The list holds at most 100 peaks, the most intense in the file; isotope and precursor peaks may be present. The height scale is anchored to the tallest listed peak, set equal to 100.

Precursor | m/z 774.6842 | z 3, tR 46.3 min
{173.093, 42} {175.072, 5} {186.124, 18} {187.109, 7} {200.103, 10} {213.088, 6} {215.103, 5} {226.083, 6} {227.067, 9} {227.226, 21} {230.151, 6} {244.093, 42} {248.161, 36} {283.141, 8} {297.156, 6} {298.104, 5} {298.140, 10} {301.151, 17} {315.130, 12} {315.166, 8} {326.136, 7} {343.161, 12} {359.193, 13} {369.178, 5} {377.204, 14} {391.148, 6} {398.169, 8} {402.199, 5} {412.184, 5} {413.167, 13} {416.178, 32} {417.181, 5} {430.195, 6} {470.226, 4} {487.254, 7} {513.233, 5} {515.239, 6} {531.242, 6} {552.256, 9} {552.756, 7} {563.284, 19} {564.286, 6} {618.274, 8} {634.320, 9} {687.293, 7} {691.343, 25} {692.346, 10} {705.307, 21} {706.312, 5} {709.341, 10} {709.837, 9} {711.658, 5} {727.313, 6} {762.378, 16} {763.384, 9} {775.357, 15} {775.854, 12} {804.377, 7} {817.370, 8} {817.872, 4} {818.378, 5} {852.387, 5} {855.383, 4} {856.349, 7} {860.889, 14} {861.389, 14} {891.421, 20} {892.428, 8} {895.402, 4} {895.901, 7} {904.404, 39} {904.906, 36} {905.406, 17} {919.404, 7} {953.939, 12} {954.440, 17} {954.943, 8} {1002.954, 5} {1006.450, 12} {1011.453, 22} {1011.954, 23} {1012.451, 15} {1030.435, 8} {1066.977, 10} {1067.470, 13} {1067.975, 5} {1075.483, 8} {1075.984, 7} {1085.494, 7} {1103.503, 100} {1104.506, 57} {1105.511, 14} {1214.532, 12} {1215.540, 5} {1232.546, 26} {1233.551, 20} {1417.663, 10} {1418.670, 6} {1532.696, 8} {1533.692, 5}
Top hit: TAQDVSSTDGKEPDEAGAWETK
Est. probability: 0.99
Modifications: none | Theoretical neutral mass: 2321.0295 Da | Error: +0.5 ppm
Annotated peaks: b2 at 173.093, int. SS at 175.072, int. GK at 186.124, int. VS at 187.109, int. AQ at 200.103, int. PD at 213.088, int. DV at 215.103, y2-H2O at 230.151, int. QD at 244.093, y2 at 248.161, b3-H2O at 283.141, int. GKE-H2O at 297.156, b3 at 301.151, int. AQD at 315.130, int. GKE at 315.166, int. QDV at 343.161, y3-H2O at 359.193, y3 at 377.204, int. SSTD at 391.148, b4-H2O at 398.169, int. TDGK at 402.199, int. PDEA at 413.167, b4 at 416.178, int. WET at 417.181, int. QDVS at 430.195, int. KEPD at 470.226, y10^2 at 552.256, y10^2 isotope at 552.756, y4 at 563.284, y4 isotope at 564.286, y5 at 634.320, y6 at 691.343, y6 isotope at 692.346, y13^2 at 709.341, y13^2 isotope at 709.837, y7 at 762.378, y7 isotope at 763.384, y15^2 at 817.370, y15^2 isotope at 817.872, y15^2 2nd isotope at 818.378, y16^2 at 860.889, y16^2 isotope at 861.389, y8 at 891.421, y8 isotope at 892.428, y17-H2O^2 at 895.402, y17-H2O^2 isotope at 895.901, y17^2 at 904.404, y17^2 isotope at 904.906, y17^2 2nd isotope at 905.406, y18^2 at 953.939, y18^2 isotope at 954.440, y18^2 2nd isotope at 954.943, y9 at 1006.450, y19^2 at 1011.453, y19^2 isotope at 1011.954, y19^2 2nd isotope at 1012.451, y20-NH3^2 at 1066.977, y20-NH3^2 isotope at 1067.470, y20-NH3^2 2nd isotope at 1067.975, y20^2 at 1075.483, y20^2 isotope at 1075.984, y10-H2O at 1085.494, y10 at 1103.503, y10 isotope at 1104.506, y10 2nd isotope at 1105.511, y11-H2O at 1214.532, y11-H2O isotope at 1215.540, y11 at 1232.546, y11 isotope at 1233.551, y13 at 1417.663, y13 isotope at 1418.670, y14 at 1532.696, y14 isotope at 1533.692

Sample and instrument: Origin (species): Danio rerio. The digesting enzyme was trypsin. Fragmentation was done with HCD.